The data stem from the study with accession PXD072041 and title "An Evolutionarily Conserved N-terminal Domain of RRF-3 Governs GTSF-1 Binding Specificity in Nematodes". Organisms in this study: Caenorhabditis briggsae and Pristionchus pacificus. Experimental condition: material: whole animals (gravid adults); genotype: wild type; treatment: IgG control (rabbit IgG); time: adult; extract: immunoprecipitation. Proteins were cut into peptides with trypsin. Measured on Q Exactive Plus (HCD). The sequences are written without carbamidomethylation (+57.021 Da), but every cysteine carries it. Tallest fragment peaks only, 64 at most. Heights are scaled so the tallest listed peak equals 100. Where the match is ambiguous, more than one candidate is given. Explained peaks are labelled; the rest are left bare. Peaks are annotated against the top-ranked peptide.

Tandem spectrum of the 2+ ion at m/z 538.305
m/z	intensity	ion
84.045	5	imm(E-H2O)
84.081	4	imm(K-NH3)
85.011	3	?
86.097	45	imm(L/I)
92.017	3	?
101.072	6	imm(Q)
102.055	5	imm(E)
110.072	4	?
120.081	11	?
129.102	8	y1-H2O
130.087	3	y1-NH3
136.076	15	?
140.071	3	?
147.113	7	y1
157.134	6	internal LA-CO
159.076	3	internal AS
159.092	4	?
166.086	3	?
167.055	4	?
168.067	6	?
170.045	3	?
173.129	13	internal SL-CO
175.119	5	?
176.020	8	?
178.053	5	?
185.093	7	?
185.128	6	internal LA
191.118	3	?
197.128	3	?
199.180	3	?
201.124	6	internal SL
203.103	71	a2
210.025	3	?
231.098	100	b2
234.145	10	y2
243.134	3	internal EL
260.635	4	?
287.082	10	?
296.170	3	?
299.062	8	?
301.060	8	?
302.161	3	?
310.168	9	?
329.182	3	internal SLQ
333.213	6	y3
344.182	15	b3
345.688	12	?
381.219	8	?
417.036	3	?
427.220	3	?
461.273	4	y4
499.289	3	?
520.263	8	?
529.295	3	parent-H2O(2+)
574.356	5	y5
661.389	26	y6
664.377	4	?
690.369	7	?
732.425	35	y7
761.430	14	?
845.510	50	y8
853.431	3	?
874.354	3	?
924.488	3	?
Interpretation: TELASLQVSK, confident
Formula: C46H82N12O17
Calculated monoisotopic mass: 1074.5921 Da
Backbone bonds with an ion: 8 of 9
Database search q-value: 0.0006
Measured neutral mass: 1074.595 Da
Probable co-eluting peptide: RPEHVAYPYLNVR, charge 3, m/z 538.62; its peaks: y1 175.119, b4 520.263, y5 664.377, b6 690.369, y6 761.430, b7 853.431, y7 924.488